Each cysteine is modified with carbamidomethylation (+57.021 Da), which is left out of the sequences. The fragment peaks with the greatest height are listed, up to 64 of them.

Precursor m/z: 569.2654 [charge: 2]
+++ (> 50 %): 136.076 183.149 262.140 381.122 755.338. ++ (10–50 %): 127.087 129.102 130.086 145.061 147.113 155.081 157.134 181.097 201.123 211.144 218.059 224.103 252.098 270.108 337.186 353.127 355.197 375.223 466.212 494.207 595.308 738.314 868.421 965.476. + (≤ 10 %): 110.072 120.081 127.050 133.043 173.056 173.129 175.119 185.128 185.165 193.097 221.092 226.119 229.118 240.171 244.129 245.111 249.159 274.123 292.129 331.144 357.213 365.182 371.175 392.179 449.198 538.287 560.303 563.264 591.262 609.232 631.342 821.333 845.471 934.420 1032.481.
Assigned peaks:
y6: 755.338
internal PI-28: 183.149
internal CGY: 381.122
y2: 262.140
imm Y: 136.076
y7: 868.421
y1: 147.113
y5: 595.308
b3: 270.108
b3-18: 252.098
y1-18: 129.102
y3: 375.223
y1-17: 130.086
y8: 965.476
internal ID-28: 201.123
internal GP: 155.081
internal CG: 218.059
internal ICGY: 494.207
internal PI: 211.144
a2: 145.061
y6-17: 738.314
internal GP-28: 127.087
b2: 173.056
y4: 538.287
imm C(cam): 133.043
y2-18: 244.129
internal GY: 221.092
internal PICGY: 591.262
internal PIC: 371.175
internal GY-28: 193.097
internal IC: 274.123
internal ID: 229.118
y3-18: 357.213
internal ICG: 331.144
y2-17: 245.111
internal YID: 392.179
b4-18: 365.182
Suggested sequence: DGPICGYIDK
Chance of being right: 0.99
Mods: only the fixed ones; Theoretical neutral mass: 1136.5172 Da; Explained intensity: 78%; Precursor neutral mass: 1136.516 Da

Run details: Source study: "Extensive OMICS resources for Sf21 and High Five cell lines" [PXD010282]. Organisms in this study: Spodoptera frugiperda and Trichoplusia ni. Protein digestion was performed with trypsin. Charge deconvolution was applied to those fragments whose charge was readable.